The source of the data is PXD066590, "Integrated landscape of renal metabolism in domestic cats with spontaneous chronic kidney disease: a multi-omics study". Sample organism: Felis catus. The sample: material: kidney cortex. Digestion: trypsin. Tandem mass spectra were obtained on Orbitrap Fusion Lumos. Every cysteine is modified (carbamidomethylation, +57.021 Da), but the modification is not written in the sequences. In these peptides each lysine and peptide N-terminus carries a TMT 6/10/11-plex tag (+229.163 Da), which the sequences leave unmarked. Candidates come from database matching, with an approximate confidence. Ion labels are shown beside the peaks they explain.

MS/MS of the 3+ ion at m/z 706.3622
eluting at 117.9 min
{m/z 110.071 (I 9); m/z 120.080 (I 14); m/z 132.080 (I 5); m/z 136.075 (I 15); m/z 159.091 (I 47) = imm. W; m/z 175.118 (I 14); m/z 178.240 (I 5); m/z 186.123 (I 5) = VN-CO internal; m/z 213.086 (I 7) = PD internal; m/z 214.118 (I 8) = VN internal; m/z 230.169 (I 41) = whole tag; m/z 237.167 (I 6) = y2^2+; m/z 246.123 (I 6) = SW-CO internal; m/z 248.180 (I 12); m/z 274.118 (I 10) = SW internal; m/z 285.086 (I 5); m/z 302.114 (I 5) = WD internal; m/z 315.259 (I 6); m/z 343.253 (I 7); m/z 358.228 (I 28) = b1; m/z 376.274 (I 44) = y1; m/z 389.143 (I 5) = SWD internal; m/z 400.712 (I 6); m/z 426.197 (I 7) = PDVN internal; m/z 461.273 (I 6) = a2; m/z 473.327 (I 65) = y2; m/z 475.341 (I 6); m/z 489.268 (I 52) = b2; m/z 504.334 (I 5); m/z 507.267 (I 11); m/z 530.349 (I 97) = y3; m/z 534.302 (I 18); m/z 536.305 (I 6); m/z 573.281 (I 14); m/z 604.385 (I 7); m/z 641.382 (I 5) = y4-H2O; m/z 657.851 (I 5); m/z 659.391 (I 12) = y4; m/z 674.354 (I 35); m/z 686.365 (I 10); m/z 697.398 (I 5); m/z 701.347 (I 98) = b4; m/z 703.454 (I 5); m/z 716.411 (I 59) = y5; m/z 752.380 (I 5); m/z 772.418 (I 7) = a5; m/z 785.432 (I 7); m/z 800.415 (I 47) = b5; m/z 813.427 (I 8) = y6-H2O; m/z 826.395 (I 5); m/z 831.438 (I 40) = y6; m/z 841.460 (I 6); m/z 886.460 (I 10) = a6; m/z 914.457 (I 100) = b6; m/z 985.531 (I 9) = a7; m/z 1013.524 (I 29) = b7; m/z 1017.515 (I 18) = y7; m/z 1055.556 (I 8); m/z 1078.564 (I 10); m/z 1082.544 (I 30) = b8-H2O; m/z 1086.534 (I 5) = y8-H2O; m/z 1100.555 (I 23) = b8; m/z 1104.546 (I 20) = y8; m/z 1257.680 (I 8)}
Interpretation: QMPDVNVSWDGEGPK, 0.99
Chemical formula: C87[13C]8H147N21[15N]2O29S
Theoretical neutral mass: 2116.0665 Da
Precursor error: -0.8 ppm
Backbone bonds with an ion: 13 of 14
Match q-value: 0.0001
From protein: Dihydrolipoamide acetyltransferase component of pyruvate dehydrogenase complex (PDHX, A0ABI7YLK9)
Location: 398-412
Precursor neutral mass: 2116.065 Da
Residues the ladder does not order: P3-D4